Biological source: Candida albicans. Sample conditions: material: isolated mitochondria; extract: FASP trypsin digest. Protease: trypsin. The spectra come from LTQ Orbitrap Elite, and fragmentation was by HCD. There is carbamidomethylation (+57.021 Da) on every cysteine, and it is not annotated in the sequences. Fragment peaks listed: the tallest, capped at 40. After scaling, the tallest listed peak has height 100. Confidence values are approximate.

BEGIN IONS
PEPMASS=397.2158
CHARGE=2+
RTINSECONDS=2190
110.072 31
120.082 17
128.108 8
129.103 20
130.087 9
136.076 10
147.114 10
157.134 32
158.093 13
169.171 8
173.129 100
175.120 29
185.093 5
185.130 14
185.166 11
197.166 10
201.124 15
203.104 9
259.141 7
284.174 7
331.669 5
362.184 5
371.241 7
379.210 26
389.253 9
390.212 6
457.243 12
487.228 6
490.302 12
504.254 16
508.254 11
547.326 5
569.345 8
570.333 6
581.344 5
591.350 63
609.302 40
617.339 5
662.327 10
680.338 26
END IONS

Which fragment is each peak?
175.120 y1 | 379.210 y3 | 508.254 y4 | 609.302 y5 | 680.338 y6 | 185.130 b2 | 158.093 y1-NH3 | 362.184 y3-NH3 | 662.327 y6-H2O | 331.669 y6-H2O 2+ | 157.134 a2 | 120.082 Imm-F

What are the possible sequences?
LATEGFR
Posterior probability: 0.99
Next best: n/a
Likely also present: KVNDILNQSR (3+, m/z 396.22): 390.212 y3 | 457.243 b4 | 504.254 y4 | 617.339 y5